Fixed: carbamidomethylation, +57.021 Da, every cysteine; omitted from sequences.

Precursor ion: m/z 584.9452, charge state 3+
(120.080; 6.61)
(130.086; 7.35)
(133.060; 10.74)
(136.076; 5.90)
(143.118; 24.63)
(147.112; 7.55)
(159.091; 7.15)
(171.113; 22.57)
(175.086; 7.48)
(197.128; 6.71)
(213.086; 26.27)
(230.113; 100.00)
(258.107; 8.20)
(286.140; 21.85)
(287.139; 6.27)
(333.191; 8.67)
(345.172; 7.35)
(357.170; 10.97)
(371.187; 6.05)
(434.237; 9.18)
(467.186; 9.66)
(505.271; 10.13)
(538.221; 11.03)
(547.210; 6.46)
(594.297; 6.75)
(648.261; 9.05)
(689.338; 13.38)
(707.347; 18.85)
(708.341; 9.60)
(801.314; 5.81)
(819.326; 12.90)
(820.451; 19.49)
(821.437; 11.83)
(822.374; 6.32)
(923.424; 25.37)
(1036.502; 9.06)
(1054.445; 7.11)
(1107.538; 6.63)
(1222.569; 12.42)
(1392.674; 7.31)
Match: VADALTNAVAHVDDMPN (prob. 90%)
Modifications: none; Molecular formula: C73H117N21O27S; Bond coverage: 5 of 16; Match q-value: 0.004; Protein match: Hemoglobin subunit alpha (HBA1, P69905); Residues: 63-79; Specificity: one end was not made by the enzyme
Fragment matches:
133.060	y1
230.113	y2
171.113	b2
286.140	b3
1392.674	b14
213.086	y2-NH3
143.118	a2
258.107	internal ADA
467.186	internal HVDD

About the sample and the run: Sample from Homo sapiens. Experimental condition: material: L-PRF conditioned medium; extract: conditioned medium, 3 kDa ultrafiltration. Digestion was done with trypsin. Fragmentation was carried out by HCD, with LTQ Orbitrap Elite as the instrument.